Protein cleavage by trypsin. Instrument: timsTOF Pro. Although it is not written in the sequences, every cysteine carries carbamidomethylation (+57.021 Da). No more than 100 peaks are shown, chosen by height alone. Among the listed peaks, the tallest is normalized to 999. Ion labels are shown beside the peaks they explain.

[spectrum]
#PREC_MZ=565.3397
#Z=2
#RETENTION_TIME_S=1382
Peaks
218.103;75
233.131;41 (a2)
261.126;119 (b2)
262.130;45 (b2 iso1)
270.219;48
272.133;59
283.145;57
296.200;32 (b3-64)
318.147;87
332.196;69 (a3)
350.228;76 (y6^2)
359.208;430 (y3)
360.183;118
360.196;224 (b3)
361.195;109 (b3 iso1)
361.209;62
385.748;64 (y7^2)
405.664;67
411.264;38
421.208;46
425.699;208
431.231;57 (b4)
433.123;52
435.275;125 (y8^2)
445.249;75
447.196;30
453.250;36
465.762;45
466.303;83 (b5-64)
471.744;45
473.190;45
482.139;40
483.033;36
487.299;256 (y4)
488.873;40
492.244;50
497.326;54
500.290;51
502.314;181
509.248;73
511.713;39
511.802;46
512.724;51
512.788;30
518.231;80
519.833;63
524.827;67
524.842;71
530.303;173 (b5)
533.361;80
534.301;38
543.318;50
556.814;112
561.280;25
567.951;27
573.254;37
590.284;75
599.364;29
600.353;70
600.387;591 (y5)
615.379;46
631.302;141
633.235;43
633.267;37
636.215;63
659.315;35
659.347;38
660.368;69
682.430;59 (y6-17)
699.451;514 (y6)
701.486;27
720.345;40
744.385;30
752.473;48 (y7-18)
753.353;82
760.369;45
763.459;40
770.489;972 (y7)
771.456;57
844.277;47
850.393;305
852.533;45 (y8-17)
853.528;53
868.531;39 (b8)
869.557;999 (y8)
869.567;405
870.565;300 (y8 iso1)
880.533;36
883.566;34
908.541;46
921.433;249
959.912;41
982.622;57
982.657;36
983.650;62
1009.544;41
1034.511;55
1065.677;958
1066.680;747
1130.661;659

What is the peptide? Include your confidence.
M[+15.9949]IVAVIKPSR
Confidence in the match: 99%

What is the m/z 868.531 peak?
The ion at m/z 868.531 is b8, corresponding to the first 8 residues (MIVAVIKP), charge 1+.

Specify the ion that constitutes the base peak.
The peak at m/z 869.557 belongs to y8, i.e. the last 8 residues (VAVIKPSR), charge 1+.